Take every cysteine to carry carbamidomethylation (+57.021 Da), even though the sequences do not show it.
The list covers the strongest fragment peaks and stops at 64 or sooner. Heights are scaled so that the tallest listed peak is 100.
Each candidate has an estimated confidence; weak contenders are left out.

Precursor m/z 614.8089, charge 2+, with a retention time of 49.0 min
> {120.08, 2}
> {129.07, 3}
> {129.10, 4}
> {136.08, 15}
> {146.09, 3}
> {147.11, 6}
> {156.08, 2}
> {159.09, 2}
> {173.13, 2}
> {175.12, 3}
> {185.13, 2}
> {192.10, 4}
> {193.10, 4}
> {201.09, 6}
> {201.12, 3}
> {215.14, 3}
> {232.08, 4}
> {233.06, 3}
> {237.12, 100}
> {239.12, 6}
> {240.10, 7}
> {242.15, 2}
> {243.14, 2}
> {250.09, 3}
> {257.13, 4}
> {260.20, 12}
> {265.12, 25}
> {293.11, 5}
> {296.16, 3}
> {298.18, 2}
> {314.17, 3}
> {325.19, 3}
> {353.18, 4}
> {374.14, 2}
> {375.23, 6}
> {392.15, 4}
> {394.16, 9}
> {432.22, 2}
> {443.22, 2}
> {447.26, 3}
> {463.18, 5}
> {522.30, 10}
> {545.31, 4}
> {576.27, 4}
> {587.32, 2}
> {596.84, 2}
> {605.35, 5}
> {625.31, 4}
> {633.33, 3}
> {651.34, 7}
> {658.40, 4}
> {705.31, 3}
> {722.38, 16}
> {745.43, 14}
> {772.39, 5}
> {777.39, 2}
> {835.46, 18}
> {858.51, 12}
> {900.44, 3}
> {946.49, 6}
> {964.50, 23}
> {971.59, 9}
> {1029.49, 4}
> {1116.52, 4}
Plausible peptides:
* TYELAEFDLK, probability 99%
Modifications: none | Formula: C57H85N11O19 | Calculated mass: 1227.6023 Da | Mass error: +0.8 ppm | Bond coverage: 8 of 9 | Observed mass: 1227.603 Da | Residues the ladder does not order: T1-Y2
Assignments: y1 at 147.11, y2 at 260.20, y3 at 375.23, y4 at 522.30, y5 at 651.34, y6 at 722.38, y7 at 835.46, y8 at 964.50, b2 at 265.12, b3 at 394.16, y1-18 at 129.10, y5-18 at 633.33, y6-17^2 at 353.18, y8-18 at 946.49, a2 at 237.12, internal-LA at 185.13, internal-AE at 201.09, internal-EL-28 at 215.14, internal-EL at 243.14, internal-YE at 293.11, internal-ELA-18 at 296.16, internal-ELA at 314.17, internal-EFD-18 at 374.14, internal-EFD at 392.15, internal-ELAE at 443.22, internal-AEFD at 463.18, immonium F at 120.08, immonium Y at 136.08

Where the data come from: Digestion was done with trypsin. Tandem mass spectra were obtained on Orbitrap Exploris 480 by means of HCD fragmentation.